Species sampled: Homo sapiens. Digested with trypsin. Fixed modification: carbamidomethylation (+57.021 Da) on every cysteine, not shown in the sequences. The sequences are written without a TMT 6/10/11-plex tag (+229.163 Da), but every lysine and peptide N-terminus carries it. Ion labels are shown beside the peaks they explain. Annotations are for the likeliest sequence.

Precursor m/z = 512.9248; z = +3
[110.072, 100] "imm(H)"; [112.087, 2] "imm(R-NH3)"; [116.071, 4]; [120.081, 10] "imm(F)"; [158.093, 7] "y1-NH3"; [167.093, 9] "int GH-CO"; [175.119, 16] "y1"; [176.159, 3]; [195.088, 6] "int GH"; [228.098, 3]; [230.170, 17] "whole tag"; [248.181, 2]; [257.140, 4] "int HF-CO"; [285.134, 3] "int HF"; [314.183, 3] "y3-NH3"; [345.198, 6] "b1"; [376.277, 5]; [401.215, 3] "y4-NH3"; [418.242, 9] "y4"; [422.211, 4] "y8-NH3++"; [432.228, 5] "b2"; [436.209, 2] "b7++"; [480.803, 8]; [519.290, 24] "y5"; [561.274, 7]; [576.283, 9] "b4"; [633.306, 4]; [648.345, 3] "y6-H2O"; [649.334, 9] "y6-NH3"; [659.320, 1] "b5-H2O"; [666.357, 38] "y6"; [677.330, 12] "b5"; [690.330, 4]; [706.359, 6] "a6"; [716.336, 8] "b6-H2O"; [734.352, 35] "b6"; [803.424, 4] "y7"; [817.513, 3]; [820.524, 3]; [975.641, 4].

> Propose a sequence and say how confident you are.
DSSGTGHFTSGVR (99%)

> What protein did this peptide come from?
Isoform 2 of Glycogen synthase kinase-3 beta (GSK3B, P49841-2), residues 304 to 316.

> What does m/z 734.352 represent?
For m/z 734.352, the assignment is b6: the first 6 residues (DSSGTG), charge 1+.

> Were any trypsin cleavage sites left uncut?
None present.

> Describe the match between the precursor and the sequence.
Theoretical m/z = 512.9250, thus error = -0.4 ppm.